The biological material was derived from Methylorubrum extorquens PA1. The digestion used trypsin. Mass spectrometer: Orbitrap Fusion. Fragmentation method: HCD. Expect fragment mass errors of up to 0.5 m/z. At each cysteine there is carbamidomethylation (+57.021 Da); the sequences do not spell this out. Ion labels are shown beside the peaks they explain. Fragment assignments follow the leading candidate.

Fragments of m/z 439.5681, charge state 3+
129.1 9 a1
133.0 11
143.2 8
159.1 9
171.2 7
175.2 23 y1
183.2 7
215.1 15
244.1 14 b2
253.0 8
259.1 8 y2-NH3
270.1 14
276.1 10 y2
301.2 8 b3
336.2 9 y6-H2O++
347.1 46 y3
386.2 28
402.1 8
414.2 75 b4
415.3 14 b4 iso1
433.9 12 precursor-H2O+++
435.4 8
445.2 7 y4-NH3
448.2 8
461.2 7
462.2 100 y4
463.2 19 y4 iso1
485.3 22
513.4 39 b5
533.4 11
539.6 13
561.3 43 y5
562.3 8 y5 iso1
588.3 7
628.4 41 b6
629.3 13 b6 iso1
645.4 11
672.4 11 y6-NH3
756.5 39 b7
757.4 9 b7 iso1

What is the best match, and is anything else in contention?
RSGIVDQVDATR
How sure: secure
Close rivals: none